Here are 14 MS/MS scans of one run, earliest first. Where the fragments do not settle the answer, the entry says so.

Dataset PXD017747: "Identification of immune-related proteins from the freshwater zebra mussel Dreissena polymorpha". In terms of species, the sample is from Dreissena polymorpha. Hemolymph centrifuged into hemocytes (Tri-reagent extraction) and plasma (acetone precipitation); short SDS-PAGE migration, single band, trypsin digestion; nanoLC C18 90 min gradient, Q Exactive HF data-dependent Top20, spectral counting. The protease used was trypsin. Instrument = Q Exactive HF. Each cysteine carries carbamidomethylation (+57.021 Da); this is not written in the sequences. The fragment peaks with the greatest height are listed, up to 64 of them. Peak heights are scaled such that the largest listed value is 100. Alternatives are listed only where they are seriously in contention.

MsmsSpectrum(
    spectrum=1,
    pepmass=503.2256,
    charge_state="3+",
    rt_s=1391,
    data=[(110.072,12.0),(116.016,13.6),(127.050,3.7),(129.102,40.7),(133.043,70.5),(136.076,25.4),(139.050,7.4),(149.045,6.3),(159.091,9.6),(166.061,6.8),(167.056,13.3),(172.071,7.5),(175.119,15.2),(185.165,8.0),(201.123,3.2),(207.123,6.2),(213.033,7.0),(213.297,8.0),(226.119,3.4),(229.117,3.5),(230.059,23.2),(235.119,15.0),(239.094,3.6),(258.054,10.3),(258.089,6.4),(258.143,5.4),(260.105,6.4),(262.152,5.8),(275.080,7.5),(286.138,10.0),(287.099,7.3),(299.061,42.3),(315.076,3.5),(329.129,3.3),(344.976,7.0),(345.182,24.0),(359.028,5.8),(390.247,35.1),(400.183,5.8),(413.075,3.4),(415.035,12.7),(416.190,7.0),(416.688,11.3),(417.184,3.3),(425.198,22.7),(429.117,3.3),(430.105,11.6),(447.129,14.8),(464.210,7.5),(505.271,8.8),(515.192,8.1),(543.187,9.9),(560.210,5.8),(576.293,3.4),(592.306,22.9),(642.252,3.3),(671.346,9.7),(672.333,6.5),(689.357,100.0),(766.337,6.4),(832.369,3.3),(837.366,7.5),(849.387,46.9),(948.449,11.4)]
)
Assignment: CNGDLVCPSDKSR 99%
Modified residues: only the fixed ones; Order taken from the database: C1-N2, G3-D4
Annotation: y1 +R at 175.119; y2 +S at 262.152; y3 +K at 390.247; y4 +D at 505.271; y5 +S at 592.306; y6 +P at 689.357; y6++ at 345.182; y7 +C at 849.387; y7++ at 425.198; y8 +V at 948.449; b2 +CN at 275.080; b4 +GD at 447.129; b5 +L at 560.210; y6-H2O at 671.346; y6-NH3 at 672.333; y7-NH3 at 832.369; y7-H2O++ at 416.190; y7-NH3++ at 416.688; b2-NH3 at 258.054; b3-NH3 at 315.076; b4-H2O at 429.117; b4-NH3 at 430.105; b5-NH3 at 543.187; b6-NH3 at 642.252; a1 at 133.043; int(NG) at 172.071; int(DL-CO) at 201.123; int(DL) at 229.117; int(CP) at 258.089; int(VC) at 260.105; int(GDL) at 286.138; int(NGD) at 287.099; int(NGDL) at 400.183

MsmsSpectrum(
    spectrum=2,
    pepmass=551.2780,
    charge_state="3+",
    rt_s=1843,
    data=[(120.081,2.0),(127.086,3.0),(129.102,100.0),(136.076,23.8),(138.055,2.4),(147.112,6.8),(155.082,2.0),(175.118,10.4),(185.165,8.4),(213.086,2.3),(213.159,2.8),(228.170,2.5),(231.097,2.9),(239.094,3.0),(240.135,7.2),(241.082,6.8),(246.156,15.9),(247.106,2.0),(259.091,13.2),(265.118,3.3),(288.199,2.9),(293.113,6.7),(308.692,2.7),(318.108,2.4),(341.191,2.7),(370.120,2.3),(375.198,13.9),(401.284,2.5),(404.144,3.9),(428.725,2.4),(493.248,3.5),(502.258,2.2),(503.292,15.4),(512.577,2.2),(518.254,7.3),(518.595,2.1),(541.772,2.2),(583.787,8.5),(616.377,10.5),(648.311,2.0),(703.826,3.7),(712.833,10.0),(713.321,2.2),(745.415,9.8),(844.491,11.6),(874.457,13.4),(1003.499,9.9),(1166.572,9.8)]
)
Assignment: VKEEYEEELKEAR 99%
Modified residues: none; Order taken from the database: none
Annotation: y1 +R at 175.118; y2 +A at 246.156; y3 +E at 375.198; y4 +K at 503.292; y5 +L at 616.377; y5++ at 308.692; y6 +E at 745.415; y7 +E at 874.457; y8 +E at 1003.499; y8++ at 502.258; y9 +Y at 1166.572; y9++ at 583.787; y10++ +E at 648.311; y11++ +E at 712.833; y12+++ +K at 518.254; b2 +VK at 228.170; b11++ at 703.826; y7-H2O++ at 428.725; y8-H2O++ at 493.248; int(EE-CO) at 231.097; int(EE-H2O) at 241.082; int(EE) at 259.091; int(EY-CO) at 265.118; int(EY) at 293.113; immonium Y at 136.076

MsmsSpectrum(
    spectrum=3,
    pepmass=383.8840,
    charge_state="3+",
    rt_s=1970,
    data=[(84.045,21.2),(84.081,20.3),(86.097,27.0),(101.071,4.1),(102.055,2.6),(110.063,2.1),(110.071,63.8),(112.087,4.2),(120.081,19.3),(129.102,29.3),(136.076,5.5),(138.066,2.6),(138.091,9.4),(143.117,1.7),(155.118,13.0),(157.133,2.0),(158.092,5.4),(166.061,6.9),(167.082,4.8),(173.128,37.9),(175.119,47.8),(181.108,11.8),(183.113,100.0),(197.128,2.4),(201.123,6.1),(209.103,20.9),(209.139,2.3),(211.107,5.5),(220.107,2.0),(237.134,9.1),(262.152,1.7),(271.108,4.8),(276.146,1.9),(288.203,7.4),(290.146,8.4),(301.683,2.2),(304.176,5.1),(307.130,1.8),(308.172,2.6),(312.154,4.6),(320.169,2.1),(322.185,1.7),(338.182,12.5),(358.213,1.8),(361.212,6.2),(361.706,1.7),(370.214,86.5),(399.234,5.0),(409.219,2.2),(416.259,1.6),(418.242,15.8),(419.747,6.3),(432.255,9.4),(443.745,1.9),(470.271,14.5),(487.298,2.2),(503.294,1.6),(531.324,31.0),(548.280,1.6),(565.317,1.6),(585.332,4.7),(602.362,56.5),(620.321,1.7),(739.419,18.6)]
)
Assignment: [-17.0265]-QVTVHALKDR 99%
Modified residues: cyclisation to pyroglutamate on the N-terminus; Order taken from the database: Q1-V2
Annotation: y1 +R at 175.119; y2 +D at 290.146; y3 +K at 418.242; y4 +L at 531.324; y5 +A at 602.362; y5++ at 301.683; y6 +H at 739.419; y6++ at 370.214; y7++ +V at 419.747; y8++ +T at 470.271; b2 +[-17.0265]-QV at 211.107; b3 +T at 312.154; b5 +VH at 548.280; y1-NH3 at 158.092; y5-NH3 at 585.332; y6-H2O++ at 361.212; a1 at 84.045; a2 at 183.113; int(VT-CO) at 173.128; int(HA-CO) at 181.108; int(VT) at 201.123; int(HA) at 209.103; int(VH-CO) at 209.139; int(VH) at 237.134; int(VHA) at 308.172; int(TVH-H2O) at 320.169; int(HAL) at 322.185; int(TVH) at 338.182; int(TVHA) at 409.219; immonium K-NH3 at 84.081; immonium L/I at 86.097; immonium Q at 101.071; immonium H at 110.071; immonium R-NH3 at 112.087

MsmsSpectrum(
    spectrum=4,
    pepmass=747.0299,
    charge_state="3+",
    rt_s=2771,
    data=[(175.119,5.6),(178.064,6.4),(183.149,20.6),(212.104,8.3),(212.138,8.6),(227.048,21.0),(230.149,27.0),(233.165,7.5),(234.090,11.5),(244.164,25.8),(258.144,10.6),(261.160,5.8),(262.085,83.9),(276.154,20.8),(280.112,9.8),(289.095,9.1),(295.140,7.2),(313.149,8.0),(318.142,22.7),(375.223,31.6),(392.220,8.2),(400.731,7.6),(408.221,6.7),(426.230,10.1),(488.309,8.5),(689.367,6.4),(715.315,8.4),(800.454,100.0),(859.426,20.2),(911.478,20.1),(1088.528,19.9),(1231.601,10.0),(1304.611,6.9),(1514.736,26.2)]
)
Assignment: TCFSTKPISECQPNTIVEK 90%
Modified residues: only the fixed ones; Order taken from the database: T1-C2, F3-K6, P7-I8, S9-E10, C11-Q12, P13-T15, E18-K19
Annotation: y2 +EK at 276.154; y3 +V at 375.223; y4 +I at 488.309; y7 +PNT at 800.454; y7++ at 400.731; y9 +CQ at 1088.528; y11 +SE at 1304.611; y13 +PI at 1514.736; b2 +TC at 262.085; y2-H2O at 258.144; y7-NH3++ at 392.220; y8-NH3 at 911.478; a2 at 234.090; int(PN) at 212.104; int(TK-H2O) at 212.138; int(TK) at 230.149; int(CQ) at 289.095; int(PNT-H2O) at 295.140; int(PNT) at 313.149

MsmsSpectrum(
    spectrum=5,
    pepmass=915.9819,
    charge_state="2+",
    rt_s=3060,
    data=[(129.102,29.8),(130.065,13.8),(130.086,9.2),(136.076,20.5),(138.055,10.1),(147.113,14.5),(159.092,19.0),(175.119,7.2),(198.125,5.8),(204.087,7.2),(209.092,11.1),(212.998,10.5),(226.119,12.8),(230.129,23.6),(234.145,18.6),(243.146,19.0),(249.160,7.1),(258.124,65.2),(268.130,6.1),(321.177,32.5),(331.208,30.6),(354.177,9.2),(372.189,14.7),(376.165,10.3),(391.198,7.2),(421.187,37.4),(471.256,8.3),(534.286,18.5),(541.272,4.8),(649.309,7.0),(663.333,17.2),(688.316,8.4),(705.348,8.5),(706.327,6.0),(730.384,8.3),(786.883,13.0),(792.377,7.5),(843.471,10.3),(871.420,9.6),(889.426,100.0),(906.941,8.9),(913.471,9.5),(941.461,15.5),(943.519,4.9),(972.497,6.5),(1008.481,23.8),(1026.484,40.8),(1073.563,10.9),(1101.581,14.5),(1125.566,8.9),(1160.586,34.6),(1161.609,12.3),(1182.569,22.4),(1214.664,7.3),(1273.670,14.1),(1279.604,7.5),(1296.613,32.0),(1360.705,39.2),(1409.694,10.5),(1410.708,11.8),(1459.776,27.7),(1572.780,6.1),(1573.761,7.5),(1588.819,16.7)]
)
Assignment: NKEVSLSTELAVNDGVR 99%
Modified residues: none; Order taken from the database: N1-K2, A11-D14, G15-V16
Annotation: y1 +R at 175.119; y3 +GV at 331.208; y7 at 730.384; y8 +L at 843.471; y9 +E at 972.497; y10 +T at 1073.563; y11 +S at 1160.586; y12 +L at 1273.670; y13 +S at 1360.705; y14 +V at 1459.776; y15 +E at 1588.819; b2 +NK at 243.146; b3 +E at 372.189; b4 +V at 471.256; b10 at 1101.581; b2-NH3 at 226.119; b3-H2O at 354.177

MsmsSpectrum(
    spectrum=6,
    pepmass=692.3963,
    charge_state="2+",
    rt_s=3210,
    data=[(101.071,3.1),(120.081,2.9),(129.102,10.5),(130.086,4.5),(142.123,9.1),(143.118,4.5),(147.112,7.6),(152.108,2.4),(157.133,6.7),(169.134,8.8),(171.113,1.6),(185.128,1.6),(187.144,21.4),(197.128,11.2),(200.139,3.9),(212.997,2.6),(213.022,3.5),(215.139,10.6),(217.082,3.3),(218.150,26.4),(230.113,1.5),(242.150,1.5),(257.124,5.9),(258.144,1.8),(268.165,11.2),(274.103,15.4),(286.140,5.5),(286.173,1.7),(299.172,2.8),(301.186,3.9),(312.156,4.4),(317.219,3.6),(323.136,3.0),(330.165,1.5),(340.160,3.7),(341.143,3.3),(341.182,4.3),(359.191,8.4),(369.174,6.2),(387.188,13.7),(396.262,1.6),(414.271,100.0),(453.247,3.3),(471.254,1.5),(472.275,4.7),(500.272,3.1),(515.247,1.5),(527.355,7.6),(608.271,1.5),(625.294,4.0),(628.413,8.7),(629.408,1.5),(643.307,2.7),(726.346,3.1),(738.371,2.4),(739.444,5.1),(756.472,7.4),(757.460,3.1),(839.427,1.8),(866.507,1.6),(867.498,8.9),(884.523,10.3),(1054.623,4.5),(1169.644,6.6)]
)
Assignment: ITDGLQQTIPVAK 99%
Modified residues: none; Order taken from the database: I1-T2, Q6-T8
Annotation: y1 +K at 147.112; y2 +A at 218.150; y3 +V at 317.219; y4 +P at 414.271; y5 +I at 527.355; y8 +QQT at 884.523; y10 +GL at 1054.623; y11 +D at 1169.644; b2 +IT at 215.139; b3 +D at 330.165; b4 +G at 387.188; b5 +L at 500.272; y1-H2O at 129.102; y1-NH3 at 130.086; y2-H2O at 200.139; y4-H2O at 396.262; y7-NH3 at 739.444; y8-H2O at 866.507; y8-NH3 at 867.498; b2-H2O at 197.128; b3-H2O at 312.156; b4-H2O at 369.174; b7-H2O at 738.371; b8-H2O at 839.427; a2 at 187.144; a4 at 359.191; a5 at 472.275; int(GL-CO) at 143.118; int(GL) at 171.113; int(TD) at 217.082; int(QT) at 230.113; int(LQ) at 242.150; int(QQ) at 257.124; int(PVA) at 268.165; int(TDG) at 274.103; int(DGL) at 286.140; int(GLQ) at 299.172; int(LQQT) at 471.254; immonium Q at 101.071

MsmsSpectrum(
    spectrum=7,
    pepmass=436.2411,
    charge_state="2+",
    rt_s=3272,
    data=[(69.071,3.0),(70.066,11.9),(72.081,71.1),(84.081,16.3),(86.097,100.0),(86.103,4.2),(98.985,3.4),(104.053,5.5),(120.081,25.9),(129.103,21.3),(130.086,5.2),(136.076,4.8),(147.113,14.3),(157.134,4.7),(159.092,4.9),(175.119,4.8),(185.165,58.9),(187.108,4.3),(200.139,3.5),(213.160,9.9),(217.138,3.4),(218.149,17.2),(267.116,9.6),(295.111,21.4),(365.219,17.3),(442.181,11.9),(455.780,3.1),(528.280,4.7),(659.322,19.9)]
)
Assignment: VIMYFAK 99%
Modified residues: none; Order taken from the database: V1-I2
Annotation: y1 +K at 147.113; y2 +A at 218.149; y3 +F at 365.219; y4 +Y at 528.280; y5 +M at 659.322; b2 +VI at 213.160; y1-H2O at 129.103; y1-NH3 at 130.086; y2-H2O at 200.139; a2 at 185.165; int(MY-CO) at 267.116; int(MY) at 295.111; int(MYF) at 442.181; immonium V at 72.081; immonium K-NH3 at 84.081; immonium L/I at 86.097; immonium M at 104.053; immonium F at 120.081; immonium Y at 136.076

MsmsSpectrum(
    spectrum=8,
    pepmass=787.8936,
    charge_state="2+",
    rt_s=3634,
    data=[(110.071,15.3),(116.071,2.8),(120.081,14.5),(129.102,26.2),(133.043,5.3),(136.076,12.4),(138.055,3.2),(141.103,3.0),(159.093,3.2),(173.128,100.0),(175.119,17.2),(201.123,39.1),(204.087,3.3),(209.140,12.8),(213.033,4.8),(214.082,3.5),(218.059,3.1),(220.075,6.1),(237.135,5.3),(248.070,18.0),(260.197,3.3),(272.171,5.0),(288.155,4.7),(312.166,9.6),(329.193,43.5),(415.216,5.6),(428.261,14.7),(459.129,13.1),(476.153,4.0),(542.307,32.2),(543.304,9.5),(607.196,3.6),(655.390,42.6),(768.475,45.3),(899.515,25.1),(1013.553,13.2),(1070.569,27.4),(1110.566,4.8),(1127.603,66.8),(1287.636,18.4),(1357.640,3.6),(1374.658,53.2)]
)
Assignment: TVSCGGNMLLNVGPR 99%
Modified residues: only the fixed ones; Order taken from the database: T1-V2
Annotation: y1 +R at 175.119; y2 +P at 272.171; y3 +G at 329.193; y4 +V at 428.261; y5 +N at 542.307; y6 +L at 655.390; y7 +L at 768.475; y8 +M at 899.515; y9 +N at 1013.553; y10 +G at 1070.569; y11 +G at 1127.603; y12 +C at 1287.636; y13 +S at 1374.658; b2 +TV at 201.123; b3 +S at 288.155; y3-NH3 at 312.166; y11-NH3 at 1110.566; y13-NH3 at 1357.640; a2 at 173.128; int(CG) at 218.059; int(SC-CO) at 220.075; int(SC) at 248.070; immonium C(cam) at 133.043

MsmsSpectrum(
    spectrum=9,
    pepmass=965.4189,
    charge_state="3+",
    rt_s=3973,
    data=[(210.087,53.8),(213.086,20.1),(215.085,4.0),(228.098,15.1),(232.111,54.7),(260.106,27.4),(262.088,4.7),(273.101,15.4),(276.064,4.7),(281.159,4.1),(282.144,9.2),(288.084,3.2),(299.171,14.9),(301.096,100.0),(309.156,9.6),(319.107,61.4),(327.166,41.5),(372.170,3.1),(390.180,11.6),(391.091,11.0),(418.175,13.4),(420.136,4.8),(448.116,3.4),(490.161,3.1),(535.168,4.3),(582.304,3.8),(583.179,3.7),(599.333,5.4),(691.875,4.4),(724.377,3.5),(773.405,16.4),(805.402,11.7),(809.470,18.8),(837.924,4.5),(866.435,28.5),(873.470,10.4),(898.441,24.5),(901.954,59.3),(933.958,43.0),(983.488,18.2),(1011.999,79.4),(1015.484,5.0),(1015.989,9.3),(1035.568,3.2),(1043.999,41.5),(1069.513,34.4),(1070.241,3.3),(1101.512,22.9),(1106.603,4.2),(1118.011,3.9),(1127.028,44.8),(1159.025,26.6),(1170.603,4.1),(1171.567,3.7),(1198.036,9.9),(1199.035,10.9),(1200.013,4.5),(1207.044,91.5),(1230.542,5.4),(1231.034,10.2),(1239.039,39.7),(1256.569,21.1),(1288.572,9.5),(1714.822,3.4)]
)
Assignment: GTCVCDDGYAGEYCVASRPLPMM[+15.9949]LR 50%; else GTCVCDDGYAGEYCVASRPLPM[+15.9949]MLR 40%
The site of the modification is ambiguous.
Annotation (first sequence): y7 at 873.470; y13++ at 805.402; y15++ +GE at 898.441; y16++ +A at 933.958; y17++ +Y at 1015.484; y18++ +G at 1043.999; y19++ +D at 1101.512; y20++ +D at 1159.025; y21++ +C at 1239.039; y22++ +V at 1288.572; b3 +GTC at 319.107; b4 +V at 418.175; y5-CH4SO at 599.333; y7-CH4SO at 809.470; y10-NH3 at 1170.603; y13-CH4SO++ at 773.405; y15-CH4SO++ at 866.435; y16-CH4SO++ at 901.954; y17-CH4SO++ at 983.488; y18-CH4SO++ at 1011.999; y19-CH4SO++ at 1069.513; y20-CH4SO++ at 1127.028; y21-CH4SO++ at 1207.044; y22-CH4SO++ at 1256.569; b3-H2O at 301.096; a4 at 390.180; int(DDG) at 288.084; int(CDD) at 391.091; int(CVC) at 420.136; int(CDDG) at 448.116; int(VCDD) at 490.161; y17++ isotope at 1015.989

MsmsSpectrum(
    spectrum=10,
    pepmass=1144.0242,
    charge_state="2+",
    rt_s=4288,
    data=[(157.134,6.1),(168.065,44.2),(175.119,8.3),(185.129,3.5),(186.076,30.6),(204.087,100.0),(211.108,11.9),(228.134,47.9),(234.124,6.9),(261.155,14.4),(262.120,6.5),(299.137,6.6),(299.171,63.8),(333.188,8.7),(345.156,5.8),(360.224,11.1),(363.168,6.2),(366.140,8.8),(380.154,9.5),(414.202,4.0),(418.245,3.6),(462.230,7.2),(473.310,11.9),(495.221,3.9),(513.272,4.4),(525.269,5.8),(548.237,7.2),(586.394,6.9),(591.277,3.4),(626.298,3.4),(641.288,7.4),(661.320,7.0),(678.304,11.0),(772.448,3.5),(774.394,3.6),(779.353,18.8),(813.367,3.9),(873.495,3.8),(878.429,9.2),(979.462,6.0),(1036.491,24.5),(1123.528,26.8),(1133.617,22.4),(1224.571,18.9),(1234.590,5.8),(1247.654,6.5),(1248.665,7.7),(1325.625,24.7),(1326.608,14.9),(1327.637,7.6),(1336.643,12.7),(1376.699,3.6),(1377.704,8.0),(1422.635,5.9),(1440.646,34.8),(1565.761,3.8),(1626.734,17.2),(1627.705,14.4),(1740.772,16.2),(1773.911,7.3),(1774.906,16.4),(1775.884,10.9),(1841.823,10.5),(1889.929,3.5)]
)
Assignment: ALNFTNWDTTSGTVTSEESAR 99%
Modified residues: none; Order taken from the database: A1-L2, S19-A20
Annotation: y1 +R at 175.119; y3 +SA at 333.188; y4 +E at 462.230; y5 +E at 591.277; y6 +S at 678.304; y7 +T at 779.353; y8 +V at 878.429; y9 +T at 979.462; y10 +G at 1036.491; y11 +S at 1123.528; y12 +T at 1224.571; y13 +T at 1325.625; y14 +D at 1440.646; y15 +W at 1626.734; y16 +N at 1740.772; y17 +T at 1841.823; b2 +AL at 185.129; b3 +N at 299.171; y14-H2O at 1422.635; a2 at 157.134; int(NFT-H2O) at 345.156; int(NFT) at 363.168

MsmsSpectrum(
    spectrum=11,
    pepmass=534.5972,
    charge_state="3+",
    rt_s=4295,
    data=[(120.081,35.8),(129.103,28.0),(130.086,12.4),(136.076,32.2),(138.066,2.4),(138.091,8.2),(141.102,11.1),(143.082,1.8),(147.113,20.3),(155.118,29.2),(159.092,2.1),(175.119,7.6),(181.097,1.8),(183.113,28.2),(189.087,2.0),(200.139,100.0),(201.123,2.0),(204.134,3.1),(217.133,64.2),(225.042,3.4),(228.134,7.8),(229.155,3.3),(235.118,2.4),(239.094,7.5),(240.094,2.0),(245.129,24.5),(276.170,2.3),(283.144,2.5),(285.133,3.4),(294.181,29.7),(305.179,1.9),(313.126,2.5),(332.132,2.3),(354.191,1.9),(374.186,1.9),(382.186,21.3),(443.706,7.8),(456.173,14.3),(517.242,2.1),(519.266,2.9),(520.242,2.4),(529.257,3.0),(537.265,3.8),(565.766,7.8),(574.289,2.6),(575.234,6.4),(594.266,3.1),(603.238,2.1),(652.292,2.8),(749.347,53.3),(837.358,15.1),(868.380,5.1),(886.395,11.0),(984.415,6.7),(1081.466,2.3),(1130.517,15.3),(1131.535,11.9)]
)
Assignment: NLPFPFHPDQDFK 99%
Modified residues: none; Order taken from the database: N1-L2, P3-F4, Q10-D11
Annotation: y1 +K at 147.113; y2 +F at 294.181; y4 +QD at 537.265; y5 +D at 652.292; y6 +P at 749.347; y7 +H at 886.395; y7++ at 443.706; y8++ +F at 517.242; y9 +P at 1130.517; y9++ at 565.766; b2 +NL at 228.134; y1-H2O at 129.103; y1-NH3 at 130.086; y2-H2O at 276.170; y4-NH3 at 520.242; y7-H2O at 868.380; a2 at 200.139; int(PF-CO) at 217.133; int(HP) at 235.118; int(PF) at 245.129; int(FH) at 285.133; int(PFH) at 382.186; int(PDQD) at 456.173; int(FPFH) at 529.257; int(PFHPD) at 594.266; int(PDQDF) at 603.238; immonium F at 120.081

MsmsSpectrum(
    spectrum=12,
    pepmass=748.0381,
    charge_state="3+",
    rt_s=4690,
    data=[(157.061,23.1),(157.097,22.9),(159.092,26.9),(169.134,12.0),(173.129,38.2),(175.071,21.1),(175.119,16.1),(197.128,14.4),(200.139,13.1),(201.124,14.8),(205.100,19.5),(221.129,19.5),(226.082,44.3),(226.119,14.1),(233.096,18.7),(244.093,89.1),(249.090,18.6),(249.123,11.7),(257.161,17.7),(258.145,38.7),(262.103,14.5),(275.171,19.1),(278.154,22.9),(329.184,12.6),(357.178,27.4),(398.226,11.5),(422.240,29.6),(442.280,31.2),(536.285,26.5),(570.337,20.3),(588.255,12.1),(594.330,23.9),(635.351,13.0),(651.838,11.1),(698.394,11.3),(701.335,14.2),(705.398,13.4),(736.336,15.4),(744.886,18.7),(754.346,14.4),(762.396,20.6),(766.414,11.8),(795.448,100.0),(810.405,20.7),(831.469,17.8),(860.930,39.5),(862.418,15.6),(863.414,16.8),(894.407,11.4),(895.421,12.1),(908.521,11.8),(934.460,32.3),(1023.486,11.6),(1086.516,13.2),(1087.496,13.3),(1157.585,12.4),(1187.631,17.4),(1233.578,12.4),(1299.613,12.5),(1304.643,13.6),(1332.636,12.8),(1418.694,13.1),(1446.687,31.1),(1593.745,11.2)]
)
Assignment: SSSLFTMWDAREPVVNFQK 99%
Modified residues: none; Order taken from the database: A10-E12, P13-V14, Q18-K19
Annotation: y2 +QK at 275.171; y3 +F at 422.240; y4 +N at 536.285; y5 +V at 635.351; y7 +PV at 831.469; y10++ +ARE at 594.330; y11++ +D at 651.838; y12++ +W at 744.886; y13++ +M at 810.405; y14++ +T at 860.930; y15++ +F at 934.460; b2 +SS at 175.071; b3 +S at 262.103; b7 at 754.346; y2-H2O at 257.161; y2-NH3 at 258.145; b2-H2O at 157.061; b3-H2O at 244.093; b4-H2O at 357.178; b7-H2O at 736.336; int(PV-CO) at 169.134; int(SL-CO) at 173.129; int(PV) at 197.128; int(SL) at 201.124; int(TM-CO) at 205.100; int(FT-CO) at 221.129; int(TM) at 233.096; int(FT) at 249.123; immonium W at 159.092

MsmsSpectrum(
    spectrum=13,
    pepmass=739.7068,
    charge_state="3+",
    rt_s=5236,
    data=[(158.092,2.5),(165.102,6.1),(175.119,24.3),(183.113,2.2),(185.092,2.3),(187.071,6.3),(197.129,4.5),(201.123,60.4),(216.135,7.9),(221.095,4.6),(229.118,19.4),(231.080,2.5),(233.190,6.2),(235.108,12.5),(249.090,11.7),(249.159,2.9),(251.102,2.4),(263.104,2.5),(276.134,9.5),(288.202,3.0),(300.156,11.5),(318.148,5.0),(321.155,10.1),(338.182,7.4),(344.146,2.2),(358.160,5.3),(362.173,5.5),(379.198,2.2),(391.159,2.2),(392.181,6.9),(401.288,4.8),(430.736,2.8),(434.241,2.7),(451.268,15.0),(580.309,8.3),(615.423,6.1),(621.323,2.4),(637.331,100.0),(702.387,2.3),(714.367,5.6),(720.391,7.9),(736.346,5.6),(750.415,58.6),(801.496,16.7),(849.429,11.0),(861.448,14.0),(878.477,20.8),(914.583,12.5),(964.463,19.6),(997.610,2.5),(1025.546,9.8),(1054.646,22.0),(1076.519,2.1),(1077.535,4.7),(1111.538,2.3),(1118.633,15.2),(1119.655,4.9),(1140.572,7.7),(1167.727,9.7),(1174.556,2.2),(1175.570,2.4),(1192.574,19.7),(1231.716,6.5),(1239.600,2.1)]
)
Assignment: DLYSKLEDLDFQIGELYR 99%
Modified residues: none; Order taken from the database: D1-L2, S4-L6
Annotation: y1 +R at 175.119; y2 +Y at 338.182; y3 +L at 451.268; y4 +E at 580.309; y5 +G at 637.331; y6 +I at 750.415; y7 +Q at 878.477; y8 +F at 1025.546; y9 +D at 1140.572; b2 +DL at 229.118; b3 +Y at 392.181; b6 +SKL at 720.391; b7 +E at 849.429; b8 +D at 964.463; b9 +L at 1077.535; b10 +D at 1192.574; y1-NH3 at 158.092; y2-NH3 at 321.155; y3-NH3 at 434.241; y7-NH3 at 861.448; y7-H2O++ at 430.736; b6-H2O at 702.387; b10-H2O at 1174.556; a2 at 201.123; int(GE) at 187.071; int(SK) at 216.135; int(DF-CO) at 235.108; int(YS) at 251.102; int(DF) at 263.104; int(FQ) at 276.134; int(IGE) at 300.156; int(DLD) at 344.146; int(LED) at 358.160; int(YSK) at 379.198; int(DFQ) at 391.159

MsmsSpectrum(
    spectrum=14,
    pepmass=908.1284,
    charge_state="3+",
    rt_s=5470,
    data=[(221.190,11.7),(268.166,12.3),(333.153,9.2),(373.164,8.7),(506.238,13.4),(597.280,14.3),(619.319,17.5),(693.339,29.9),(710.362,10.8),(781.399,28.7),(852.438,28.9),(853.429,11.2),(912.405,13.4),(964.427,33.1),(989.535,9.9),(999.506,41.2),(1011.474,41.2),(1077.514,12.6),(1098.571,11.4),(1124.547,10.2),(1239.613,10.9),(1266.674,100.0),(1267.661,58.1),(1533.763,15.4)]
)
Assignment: IPDGTGEQNVLNFAPAVFAALYMQR 90%
Modified residues: none; Order taken from the database: I1-N9, N12-A14, P15-A16, Y22-R25
Annotation: y4 at 597.280; y5 +L at 710.362; y6 +A at 781.399; y7 +A at 852.438; y8 +F at 999.506; y9 +V at 1098.571; y11 +PA at 1266.674; b9 at 912.405; b10 +V at 1011.474; b11 +L at 1124.547; y5-NH3 at 693.339; int(PAV) at 268.166; int(NFA) at 333.153